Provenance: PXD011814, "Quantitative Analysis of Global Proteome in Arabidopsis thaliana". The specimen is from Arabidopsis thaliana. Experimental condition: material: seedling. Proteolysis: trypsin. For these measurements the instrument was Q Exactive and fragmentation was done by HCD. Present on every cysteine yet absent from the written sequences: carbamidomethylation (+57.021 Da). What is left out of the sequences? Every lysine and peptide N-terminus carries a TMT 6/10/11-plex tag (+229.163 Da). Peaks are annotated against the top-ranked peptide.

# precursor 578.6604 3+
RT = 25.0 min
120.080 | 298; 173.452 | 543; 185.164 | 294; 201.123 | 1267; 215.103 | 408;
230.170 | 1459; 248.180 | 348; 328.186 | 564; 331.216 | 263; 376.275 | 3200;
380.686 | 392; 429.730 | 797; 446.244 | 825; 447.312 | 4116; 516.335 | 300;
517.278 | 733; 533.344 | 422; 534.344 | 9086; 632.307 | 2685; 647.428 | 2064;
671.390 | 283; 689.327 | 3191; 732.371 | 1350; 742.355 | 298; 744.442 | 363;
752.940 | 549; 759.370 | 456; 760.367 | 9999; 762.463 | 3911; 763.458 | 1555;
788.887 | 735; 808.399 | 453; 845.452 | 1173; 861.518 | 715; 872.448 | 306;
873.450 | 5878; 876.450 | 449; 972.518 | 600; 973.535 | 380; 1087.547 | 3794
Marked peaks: y1 +K = 376.28 | y2 +A = 447.31 | y3 +S = 534.34 | y4 +I = 647.43 | y6 +VD = 861.52 | b1 +T = 331.22 | b2 +D = 446.24 | b3 +A = 517.28 | b4 +N[Deamidated] = 632.31 | b5 +G = 689.33 | b6 +A = 760.37 | b7 +L = 873.45 | b8 +V = 972.52 | b9 +D = 1087.55 | y3-H2O = 516.34 | y5-H2O = 744.44 | b6-H2O = 742.36 | a6 = 732.37 | a7 = 845.45 | int IS = 201.12 | int VD = 215.10 | int LVD = 328.19 | cleaved tag = 230.17
Candidate peptides:
1) TDAN[Deamidated]GALVDISAK 0.99
Mods: deamidation on N4
Chemical formula: C69[13C]8H130N16[15N]2O26
Monoisotopic mass: 1732.9613 Da
Precursor error: -1.1 ppm
Residues whose order the peaks leave open: none